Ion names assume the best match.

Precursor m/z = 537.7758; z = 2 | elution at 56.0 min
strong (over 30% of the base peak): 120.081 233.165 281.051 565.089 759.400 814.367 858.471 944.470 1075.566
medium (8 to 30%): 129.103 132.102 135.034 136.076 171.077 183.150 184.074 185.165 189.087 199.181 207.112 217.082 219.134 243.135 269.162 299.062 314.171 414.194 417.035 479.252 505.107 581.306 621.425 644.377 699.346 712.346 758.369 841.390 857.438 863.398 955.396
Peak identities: 132.102 y1 +L, 644.377 y5, 759.400 y6 +D, 858.471 y7 +V, 217.082 b2 +SE, 189.087 a2
Proposed peptide: SEVDEQVRL
Match probability: 0.99
Lower-ranked matches: none
Calculated mass: 1073.5353 Da; Matched intensity: 19%; Bond coverage: 4 of 8; Protein match: AMP deaminase 3 (AMPD3, Q01432); Location: 11-19; Precursor neutral mass: 1073.537 Da; Residues whose order the peaks leave open: S1-E2, E5-R8

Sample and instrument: The sample was sourced from Homo sapiens. Sample details: material: primary tumor tissue (colon); clinical group: colorectal adenocarcinoma; extract: HLA class I peptides (W6/32 immunoprecipitation). Was there a digestion step? No, the peptides were measured without protease treatment. Spectrometer: Orbitrap Ascend.